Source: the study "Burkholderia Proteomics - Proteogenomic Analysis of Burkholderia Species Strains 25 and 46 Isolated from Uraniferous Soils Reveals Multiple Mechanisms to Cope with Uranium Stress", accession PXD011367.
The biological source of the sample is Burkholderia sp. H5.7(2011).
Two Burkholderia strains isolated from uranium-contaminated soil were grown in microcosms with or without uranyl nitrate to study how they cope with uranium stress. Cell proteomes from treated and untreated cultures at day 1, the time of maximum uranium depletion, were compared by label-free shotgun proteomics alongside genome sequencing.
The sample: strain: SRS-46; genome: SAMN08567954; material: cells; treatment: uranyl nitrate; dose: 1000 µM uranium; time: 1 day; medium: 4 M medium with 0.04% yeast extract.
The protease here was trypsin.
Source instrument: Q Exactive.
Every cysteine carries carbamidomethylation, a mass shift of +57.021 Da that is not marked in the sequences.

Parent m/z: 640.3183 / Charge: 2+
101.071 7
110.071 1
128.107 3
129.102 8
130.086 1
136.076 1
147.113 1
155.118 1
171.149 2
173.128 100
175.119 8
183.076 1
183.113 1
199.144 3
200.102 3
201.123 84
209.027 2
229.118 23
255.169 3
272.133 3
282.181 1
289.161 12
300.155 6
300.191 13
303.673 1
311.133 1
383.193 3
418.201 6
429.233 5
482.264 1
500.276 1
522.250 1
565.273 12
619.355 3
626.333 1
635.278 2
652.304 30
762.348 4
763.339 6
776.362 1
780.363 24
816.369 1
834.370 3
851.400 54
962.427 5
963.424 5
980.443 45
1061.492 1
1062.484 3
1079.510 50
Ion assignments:
ion	m/z
imm(Q)	101.071
internal VV-CO	171.149
a2	173.128
y1	175.119
b2-H2O	183.113
internal VV	199.144
internal AQ	200.102
b2	201.123
internal VE	229.118
y2-NH3	272.133
b3-H2O	282.181
y2	289.161
internal VEA	300.155
b3	300.191
y3	418.201
b4	429.233
b5-H2O	482.264
y4	565.273
y5-NH3	635.278
y5	652.304
y6-H2O	762.348
y6-NH3	763.339
y6	780.363
y7-NH3	834.370
y7	851.400
y8-H2O	962.427
y8-NH3	963.424
y8	980.443
y9-H2O	1061.492
y9-NH3	1062.484
y9	1079.510
Call: TVVEAQSFENR, probability 0.99
PTMs: none
Calculated mass: 1278.6204 Da
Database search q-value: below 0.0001
Precursor neutral mass: 1278.622 Da